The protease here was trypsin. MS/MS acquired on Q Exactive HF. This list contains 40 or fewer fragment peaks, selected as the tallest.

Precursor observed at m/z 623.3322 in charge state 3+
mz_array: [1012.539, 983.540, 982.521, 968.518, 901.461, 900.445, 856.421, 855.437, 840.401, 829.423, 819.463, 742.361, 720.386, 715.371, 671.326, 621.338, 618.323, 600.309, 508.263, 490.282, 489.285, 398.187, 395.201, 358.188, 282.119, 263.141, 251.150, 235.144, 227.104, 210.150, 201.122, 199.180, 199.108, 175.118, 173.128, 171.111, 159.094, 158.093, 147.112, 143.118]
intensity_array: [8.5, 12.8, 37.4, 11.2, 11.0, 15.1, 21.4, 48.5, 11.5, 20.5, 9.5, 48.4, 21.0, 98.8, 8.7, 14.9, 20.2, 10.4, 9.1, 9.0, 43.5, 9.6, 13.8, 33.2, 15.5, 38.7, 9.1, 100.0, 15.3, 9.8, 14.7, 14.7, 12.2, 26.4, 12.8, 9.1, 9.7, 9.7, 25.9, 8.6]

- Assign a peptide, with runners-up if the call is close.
  GSHIFEALLANPEGSGLR, probability 90%

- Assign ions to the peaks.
  715.371 y7+
855.437 b8+
742.361 b7+
489.285 y5+
358.188 y7++
175.118 y1+
829.423 y8+
618.323 y6+
282.119 b3+
227.104 internal PE
900.445 y9+
395.201 b4+
199.108 internal PE-CO
968.518 b9+
600.309 y6-H2O+
158.093 y1-NH3+
171.111 internal GL
251.150 internal HI
671.326 b6+
143.118 internal GL-CO

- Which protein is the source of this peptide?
  Transmembrane and coiled-coil domain-containing protein 2 (TMCO2, Q7Z6W1), residues 95 to 112.

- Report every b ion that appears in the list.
  b3, b4, b6, b7, b8 and b9.

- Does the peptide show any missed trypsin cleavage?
  Zero missed sites.

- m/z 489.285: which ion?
  m/z 489.285, ion y5+, the last 5 residues (GSGLR), charge 1+.